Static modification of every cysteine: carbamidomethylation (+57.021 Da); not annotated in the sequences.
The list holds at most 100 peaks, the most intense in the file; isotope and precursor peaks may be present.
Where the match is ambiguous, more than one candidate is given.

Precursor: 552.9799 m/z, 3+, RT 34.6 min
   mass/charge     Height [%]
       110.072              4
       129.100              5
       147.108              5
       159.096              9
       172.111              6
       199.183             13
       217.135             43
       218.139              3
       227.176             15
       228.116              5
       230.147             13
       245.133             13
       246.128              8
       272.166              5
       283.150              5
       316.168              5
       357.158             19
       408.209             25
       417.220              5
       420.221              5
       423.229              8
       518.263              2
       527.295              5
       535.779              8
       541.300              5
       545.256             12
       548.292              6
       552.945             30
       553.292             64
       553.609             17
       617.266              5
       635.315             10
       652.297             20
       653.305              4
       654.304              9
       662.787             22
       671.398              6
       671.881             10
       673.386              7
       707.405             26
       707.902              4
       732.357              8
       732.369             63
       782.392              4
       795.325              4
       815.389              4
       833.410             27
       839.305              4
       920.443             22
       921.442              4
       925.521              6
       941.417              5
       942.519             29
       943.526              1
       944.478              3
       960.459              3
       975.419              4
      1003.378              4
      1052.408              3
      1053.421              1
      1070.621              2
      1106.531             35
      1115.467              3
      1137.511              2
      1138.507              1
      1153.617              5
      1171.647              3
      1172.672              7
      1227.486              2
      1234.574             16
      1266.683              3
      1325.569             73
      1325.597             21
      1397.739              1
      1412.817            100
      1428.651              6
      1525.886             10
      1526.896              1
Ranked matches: {"MIAGITKPTAGQVELK": "high, 99%"}
Mods: none
Molecular formula: C73H129N19O22S
Theoretical neutral mass: 1655.9280 Da
Backbone bonds with an ion: 10 of 15
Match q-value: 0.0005
Neutral mass: 1655.918 Da
Order taken from the database: G4-I5, T9-A10, G11-E14
Peak labels: 129.10 [y1-H2O], 147.11 [y1], 217.14 [a2], 218.14 [a2 M+1], 245.13 [b2], 316.17 [b3], 423.23 [y8^2], 527.30 [y10-NH3^2], 671.40 [y13^2], 673.39 [y6], 925.52 [y9-NH3], 942.52 [y9], 943.53 [y9 M+1], 1070.62 [y10], 1153.62 [y11-H2O], 1171.65 [y11], 1397.74 [b14], 1412.82 [y14], 1525.89 [y15], 1526.90 [y15 M+1]

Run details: Peptides were produced with trypsin as the protease.